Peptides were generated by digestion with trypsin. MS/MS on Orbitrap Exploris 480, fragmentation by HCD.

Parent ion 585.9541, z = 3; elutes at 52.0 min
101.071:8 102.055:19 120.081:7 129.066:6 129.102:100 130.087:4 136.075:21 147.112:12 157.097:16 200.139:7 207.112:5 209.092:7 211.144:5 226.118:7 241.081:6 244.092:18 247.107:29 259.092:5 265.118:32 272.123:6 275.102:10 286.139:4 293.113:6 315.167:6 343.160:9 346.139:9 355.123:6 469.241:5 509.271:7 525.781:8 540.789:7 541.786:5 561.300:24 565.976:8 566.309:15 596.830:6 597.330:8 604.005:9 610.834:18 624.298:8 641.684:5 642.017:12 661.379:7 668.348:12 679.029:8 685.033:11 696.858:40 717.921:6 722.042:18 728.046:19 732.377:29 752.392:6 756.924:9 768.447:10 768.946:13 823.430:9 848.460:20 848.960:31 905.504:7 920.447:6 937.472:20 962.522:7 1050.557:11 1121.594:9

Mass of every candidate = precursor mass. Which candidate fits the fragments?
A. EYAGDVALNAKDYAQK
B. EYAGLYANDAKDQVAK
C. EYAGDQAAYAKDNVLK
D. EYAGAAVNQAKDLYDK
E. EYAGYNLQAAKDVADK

The answer is A, EYAGDVALNAKDYAQK.

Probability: 99%
Peak identities: 101.07 is immonium Q; 102.06 is a(1); 129.10 is y(1)-H2O; 130.09 is y(1)-NH3; 136.08 is immonium Y; 147.11 is y(1); 244.09 is internal AGD; 265.12 is a(2); 272.12 is internal GDV; 275.10 is b(2)-H2O; 286.14 is internal DVA; 293.11 is b(2); 315.17 is internal AKD; 343.16 is internal AGDV; 346.14 is b(3)-H2O; 469.24 is y(8)^2+; 509.27 is y(4); 525.78 is y(9)^2+; 561.30 is y(10)^2+; 610.83 is y(11)^2+; 624.30 is y(5); 668.35 is y(12)^2+; 696.86 is y(13)^2+; 732.38 is y(14)^2+; 752.39 is y(6); 823.43 is y(7); 920.45 is y(8)-NH3; 937.47 is y(8); 1050.56 is y(9); 1121.59 is y(10)